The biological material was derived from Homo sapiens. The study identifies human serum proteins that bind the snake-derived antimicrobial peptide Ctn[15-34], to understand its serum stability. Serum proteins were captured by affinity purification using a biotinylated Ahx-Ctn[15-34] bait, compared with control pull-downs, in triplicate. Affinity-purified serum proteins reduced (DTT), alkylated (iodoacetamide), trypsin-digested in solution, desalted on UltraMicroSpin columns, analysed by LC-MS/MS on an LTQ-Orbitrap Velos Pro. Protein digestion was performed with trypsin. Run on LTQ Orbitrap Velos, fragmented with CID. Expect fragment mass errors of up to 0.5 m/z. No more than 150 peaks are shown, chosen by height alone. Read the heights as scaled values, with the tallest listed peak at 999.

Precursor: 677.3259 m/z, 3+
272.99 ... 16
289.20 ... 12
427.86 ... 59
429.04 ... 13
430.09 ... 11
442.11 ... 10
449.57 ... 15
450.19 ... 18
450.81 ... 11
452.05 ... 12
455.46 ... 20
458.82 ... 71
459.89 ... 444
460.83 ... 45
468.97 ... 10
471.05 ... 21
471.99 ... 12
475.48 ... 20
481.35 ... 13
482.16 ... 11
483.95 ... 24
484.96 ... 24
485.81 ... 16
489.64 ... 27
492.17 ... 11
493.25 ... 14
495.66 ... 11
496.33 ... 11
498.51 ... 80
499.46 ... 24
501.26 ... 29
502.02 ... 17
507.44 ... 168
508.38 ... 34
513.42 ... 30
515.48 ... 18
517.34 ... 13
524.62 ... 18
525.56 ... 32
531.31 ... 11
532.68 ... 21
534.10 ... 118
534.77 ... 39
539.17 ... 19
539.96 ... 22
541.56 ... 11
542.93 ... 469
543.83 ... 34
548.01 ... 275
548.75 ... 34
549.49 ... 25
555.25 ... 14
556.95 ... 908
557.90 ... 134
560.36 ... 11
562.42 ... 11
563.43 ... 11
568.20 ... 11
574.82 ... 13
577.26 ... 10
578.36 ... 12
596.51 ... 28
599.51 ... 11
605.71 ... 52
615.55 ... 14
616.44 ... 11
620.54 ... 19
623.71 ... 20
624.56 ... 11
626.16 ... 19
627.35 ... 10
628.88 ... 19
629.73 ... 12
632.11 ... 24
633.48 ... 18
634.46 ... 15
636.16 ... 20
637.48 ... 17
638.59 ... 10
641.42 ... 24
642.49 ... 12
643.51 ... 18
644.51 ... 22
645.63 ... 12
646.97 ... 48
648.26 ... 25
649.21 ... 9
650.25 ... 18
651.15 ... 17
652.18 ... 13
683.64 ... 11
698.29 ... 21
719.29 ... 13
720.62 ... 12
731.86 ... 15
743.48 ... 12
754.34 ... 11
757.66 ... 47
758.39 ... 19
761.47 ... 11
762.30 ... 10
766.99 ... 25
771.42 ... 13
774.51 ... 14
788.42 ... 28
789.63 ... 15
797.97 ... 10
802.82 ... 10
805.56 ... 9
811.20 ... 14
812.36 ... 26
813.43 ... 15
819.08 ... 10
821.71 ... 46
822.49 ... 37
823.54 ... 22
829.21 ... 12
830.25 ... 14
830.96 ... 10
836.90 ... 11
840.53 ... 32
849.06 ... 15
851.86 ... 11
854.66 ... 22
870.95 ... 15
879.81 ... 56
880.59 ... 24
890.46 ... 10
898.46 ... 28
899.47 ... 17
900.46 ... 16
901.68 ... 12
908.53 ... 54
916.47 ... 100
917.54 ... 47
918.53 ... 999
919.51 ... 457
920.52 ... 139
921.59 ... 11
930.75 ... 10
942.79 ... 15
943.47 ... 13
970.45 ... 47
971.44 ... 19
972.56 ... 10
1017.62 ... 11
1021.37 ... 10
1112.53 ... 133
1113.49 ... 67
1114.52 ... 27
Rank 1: SGQS[Formyl]EDRQPVPGQQM[Oxidation]TLK (likely)
Peaks accounted for: 918.53 (y8), 459.89 (y8++), 757.66 (y13++), 788.42 (b7), 916.47 (b8), 507.44 (b9++), 1112.53 (b10), 556.95 (b10++), 898.46 (b8-H2O), 498.51 (b9-H2O++), 548.01 (b10-H2O++), 899.47 (b8-H2O M+1), 917.54 (b8 M+1), 919.51 (y8 M+1), 1113.49 (b10 M+1)